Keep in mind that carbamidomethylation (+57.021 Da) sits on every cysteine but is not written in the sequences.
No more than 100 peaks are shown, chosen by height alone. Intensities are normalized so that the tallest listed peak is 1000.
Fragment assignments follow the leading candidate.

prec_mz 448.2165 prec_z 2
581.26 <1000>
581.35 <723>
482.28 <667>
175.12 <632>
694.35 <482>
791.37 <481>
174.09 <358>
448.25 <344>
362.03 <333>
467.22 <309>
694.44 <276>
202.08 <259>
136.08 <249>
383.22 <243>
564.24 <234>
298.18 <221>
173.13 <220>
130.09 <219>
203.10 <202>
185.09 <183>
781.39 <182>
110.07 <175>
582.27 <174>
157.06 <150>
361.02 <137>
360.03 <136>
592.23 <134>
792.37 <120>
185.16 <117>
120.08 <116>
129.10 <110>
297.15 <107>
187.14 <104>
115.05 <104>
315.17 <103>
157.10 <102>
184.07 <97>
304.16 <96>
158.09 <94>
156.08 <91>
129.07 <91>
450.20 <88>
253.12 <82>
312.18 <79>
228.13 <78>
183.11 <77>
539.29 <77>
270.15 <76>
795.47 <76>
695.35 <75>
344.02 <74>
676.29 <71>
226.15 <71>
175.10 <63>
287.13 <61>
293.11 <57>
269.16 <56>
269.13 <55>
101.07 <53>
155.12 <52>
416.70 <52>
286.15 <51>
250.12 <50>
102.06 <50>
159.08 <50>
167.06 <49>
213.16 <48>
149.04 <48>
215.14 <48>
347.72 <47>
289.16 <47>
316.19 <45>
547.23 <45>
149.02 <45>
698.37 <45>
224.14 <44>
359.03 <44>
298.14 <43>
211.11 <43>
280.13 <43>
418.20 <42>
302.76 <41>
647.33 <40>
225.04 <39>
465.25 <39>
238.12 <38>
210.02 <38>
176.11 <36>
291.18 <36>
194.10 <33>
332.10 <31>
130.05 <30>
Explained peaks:
imm E	102.06
imm Y	136.08
y1-17	158.09
a2	174.09
y1	175.12
b2-18	184.07
b2	202.08
y2-18	286.15
y2-17	287.13
b3-18	297.15
b3-17	298.14
y2	304.16
b3	315.17
y3-17	450.20
y3	467.22
y4-17	564.24
y4	581.26
y4 isotope	582.27
y5	694.35
y5 isotope	695.35
y6	781.39
Candidates, best first:
1) NSINYER (near certain)
Molecular formula: C37H58N12O14 | Theoretical neutral mass: 894.4195 Da | Precursor error: -1.2 ppm | Bonds covered: 6 of 6 | Residues the ladder does not order: none

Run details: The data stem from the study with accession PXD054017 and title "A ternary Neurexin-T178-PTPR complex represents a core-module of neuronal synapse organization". The study covers Mus musculus and Rattus norvegicus. Recorded for this sample: genotype: T178B knockdown (shRNA); treatment: affinity purification with anti-PTPRS; method: Q Exactive HF-X, HCD top25. Protein cleavage by trypsin.